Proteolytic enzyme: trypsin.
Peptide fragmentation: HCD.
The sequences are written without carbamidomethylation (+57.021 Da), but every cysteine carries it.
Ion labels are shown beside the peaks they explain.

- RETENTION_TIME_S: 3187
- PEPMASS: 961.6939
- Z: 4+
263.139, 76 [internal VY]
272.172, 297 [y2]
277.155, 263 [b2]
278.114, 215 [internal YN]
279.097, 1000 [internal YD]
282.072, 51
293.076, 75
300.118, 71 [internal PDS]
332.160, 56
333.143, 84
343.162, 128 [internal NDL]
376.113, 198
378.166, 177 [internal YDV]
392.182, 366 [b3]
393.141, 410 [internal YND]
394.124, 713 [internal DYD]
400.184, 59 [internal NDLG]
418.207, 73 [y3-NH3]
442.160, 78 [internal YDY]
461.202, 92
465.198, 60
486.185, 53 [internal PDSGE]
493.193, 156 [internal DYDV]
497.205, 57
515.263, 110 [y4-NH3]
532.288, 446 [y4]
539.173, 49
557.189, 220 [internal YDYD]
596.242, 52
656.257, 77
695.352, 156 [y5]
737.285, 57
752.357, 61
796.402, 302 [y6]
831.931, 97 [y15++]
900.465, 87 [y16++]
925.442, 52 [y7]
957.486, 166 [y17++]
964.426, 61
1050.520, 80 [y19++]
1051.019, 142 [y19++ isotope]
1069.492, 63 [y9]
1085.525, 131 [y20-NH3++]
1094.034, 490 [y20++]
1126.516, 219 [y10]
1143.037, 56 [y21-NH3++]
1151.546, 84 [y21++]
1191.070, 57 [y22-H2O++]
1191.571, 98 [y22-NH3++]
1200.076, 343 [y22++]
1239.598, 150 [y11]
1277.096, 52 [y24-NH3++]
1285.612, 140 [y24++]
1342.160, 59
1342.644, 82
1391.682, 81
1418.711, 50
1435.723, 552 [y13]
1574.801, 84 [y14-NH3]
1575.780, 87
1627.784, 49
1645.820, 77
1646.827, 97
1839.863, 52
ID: IYDYDVYNDLGNPDSGENHARPVLGGSETYPYPR, probability 99%
PTMs: none | Elemental formula: C170H243N45O58 | Calculated monoisotopic mass: 3842.7449 Da | Share of listed intensity explained: 84% | Cleavages seen: 19 of 33 | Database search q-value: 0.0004 | Stretches of unproven order: I1-Y2, Y4-L10, G11-N12, G16-E17, A20-R21, P22-V23, G26-S27, P31-Y32, P33-R34